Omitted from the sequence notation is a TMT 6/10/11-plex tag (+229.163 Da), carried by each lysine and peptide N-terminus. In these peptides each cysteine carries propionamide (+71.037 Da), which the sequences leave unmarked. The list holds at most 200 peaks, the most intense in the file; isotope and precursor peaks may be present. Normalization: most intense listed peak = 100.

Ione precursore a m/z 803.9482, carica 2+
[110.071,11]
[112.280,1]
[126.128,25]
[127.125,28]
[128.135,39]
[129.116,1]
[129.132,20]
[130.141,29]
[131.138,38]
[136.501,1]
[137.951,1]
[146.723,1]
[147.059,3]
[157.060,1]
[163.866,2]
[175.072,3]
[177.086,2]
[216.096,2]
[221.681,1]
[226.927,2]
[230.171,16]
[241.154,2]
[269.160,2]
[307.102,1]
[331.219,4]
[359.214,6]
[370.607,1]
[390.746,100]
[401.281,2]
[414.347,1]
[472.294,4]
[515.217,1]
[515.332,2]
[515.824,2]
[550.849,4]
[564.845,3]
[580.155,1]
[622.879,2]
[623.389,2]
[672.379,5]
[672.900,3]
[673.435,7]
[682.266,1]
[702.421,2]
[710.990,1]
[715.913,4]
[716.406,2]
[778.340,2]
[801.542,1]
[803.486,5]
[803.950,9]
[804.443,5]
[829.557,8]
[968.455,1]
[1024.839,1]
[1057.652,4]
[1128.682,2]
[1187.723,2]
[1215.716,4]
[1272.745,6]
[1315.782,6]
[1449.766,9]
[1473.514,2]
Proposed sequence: ELKPMASGASSA (prob. 0.99)
Formula: C63[13C]8H121N15[15N]2O22S
Calculated monoisotopic mass: 1605.8802 Da
Mass error: +1.0 ppm
Explained intensity: 57%
Bonds covered: 9 of 11
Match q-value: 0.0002
Taxon: Mus musculus
Precursor neutral mass: 1605.882 Da
Stretches of unproven order: P4-M5, S11-A12
Ion assignments:
126.13	tag reporter
127.13	tag reporter
128.14	tag reporter
129.13	tag reporter
130.14	tag reporter
131.14	tag reporter
177.09	y2+
216.10	int. ASG
230.17	whole tag
331.22	a1+
359.21	b1+
472.29	b2+
564.85	b6++
672.38	b9++
715.91	b10++
778.34	y9+
803.95	p++
829.56	b3+
1057.65	b5+
1128.68	b6+
1187.72	a7+
1215.72	b7+
1272.75	b8+

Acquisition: Organism(s): Mus musculus. The sample: material: brain myelin; mixed conditions: wild type and FA2H knockout at 6, 13 and 17 months. Protein digestion was performed with trypsin. MS instrument: LTQ Orbitrap Velos. Processing: isotope clusters collapsed and converted to charge 1; other peaks left as measured.